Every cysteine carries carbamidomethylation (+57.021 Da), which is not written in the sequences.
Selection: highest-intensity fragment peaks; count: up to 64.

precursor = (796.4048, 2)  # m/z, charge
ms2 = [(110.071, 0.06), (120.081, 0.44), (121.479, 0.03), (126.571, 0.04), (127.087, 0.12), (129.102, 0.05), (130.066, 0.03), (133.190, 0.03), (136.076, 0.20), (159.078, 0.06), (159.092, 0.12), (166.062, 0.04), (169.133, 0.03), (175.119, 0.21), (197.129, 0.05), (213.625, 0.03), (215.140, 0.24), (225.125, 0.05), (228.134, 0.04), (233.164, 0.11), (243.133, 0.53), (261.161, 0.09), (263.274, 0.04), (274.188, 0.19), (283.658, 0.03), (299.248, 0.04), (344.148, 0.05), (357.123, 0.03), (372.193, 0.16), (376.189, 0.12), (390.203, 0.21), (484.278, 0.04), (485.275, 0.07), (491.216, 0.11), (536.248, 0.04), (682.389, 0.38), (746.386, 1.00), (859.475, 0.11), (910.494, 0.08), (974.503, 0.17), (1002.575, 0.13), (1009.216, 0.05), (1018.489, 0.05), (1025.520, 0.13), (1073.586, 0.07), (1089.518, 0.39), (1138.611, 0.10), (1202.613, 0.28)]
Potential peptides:
- ELFLDDIPLM[+15.9949]DVR (confident, 99%)
Theoretical neutral mass: 1590.7963 Da; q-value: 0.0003; Protein: tRNA 2-selenouridine synthase (selU, Q9I382); Organism: Pseudomonas aeruginosa; Observed mass: 1590.795 Da
Explained peaks: {"120.081": "imm. F", "175.119": "y_1", "215.140": "a_2", "225.125": "b_2-H2O", "233.164": "LF-CO internal", "243.133": "b_2", "261.161": "LF internal", "274.188": "y_2", "344.148": "LDD internal", "372.193": "b_3-H2O", "376.189": "FLD internal", "390.203": "b_3", "485.275": "b_4-H2O", "491.216": "FLDD internal", "536.248": "y_4", "682.389": "y_6-CH4SO", "746.386": "y_6", "859.475": "y_7", "910.494": "y_8-CH4SO", "974.503": "y_8", "1089.518": "y_9", "1138.611": "y_10-CH4SO", "1202.613": "y_10"}

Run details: Material from Pseudomonas aeruginosa BWHPSA046 was analysed. Target proteins of the cyclophostin/cyclipostin analog inhibitor probe CyC32yne were captured from a total lysate of Pseudomonas aeruginosa PAO1 by click-chemistry activity-based protein profiling. Probe-treated lysate was compared with a DMSO control lysate by label-free proteomics. Sample details: strain: PAO1; material: total cell lysate; extract: streptavidin enrichment of desthiobiotin-clicked proteins. Protein digestion was performed with trypsin. Instrument used: Q Exactive Plus. Fragment m/z values are singly charged equivalents where a charge could be assigned, and as recorded otherwise.